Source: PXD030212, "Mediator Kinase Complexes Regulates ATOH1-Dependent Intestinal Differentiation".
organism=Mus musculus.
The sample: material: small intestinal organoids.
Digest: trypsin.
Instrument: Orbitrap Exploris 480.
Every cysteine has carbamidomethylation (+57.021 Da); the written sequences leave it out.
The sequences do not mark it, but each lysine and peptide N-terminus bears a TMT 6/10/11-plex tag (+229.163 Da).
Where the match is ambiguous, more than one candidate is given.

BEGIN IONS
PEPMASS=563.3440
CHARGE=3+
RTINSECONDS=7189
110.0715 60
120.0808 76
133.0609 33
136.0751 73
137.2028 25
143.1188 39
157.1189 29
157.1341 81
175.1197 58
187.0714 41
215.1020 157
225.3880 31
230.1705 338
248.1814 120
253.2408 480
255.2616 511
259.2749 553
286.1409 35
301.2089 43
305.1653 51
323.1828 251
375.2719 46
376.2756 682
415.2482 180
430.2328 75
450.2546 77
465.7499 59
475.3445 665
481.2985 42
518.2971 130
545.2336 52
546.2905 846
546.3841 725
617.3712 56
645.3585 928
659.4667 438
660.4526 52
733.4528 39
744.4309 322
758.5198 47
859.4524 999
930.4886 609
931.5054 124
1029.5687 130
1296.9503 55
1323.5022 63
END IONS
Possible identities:
- ANMVVDAVLAVK: 99%
Modifications: only the fixed ones
Molecular formula: C70[13C]8H136N16[15N]2O20S
Calculated mass: 1687.0108 Da
Matched intensity: 70%
Source protein: T-complex protein 1 subunit alpha (Tcp1, P11983)
Protein's organism: Mus musculus
Neutral mass: 1687.010 Da
Termini: one end was not made by the enzyme
Peak identities:
y1: 376.2756
y2: 475.3445
y3: 546.3841
y4: 659.4667
y5: 758.5198
b1: 301.2089
b2: 415.2482
b3: 546.2905
b4: 645.3585
b5: 744.4309
b6: 859.4524
b7: 930.4886
b8: 1029.5687
a3: 518.2971
internal-DA: 187.0714
internal-VD: 215.1020
internal-VDA: 286.1409
cleaved tag: 230.1705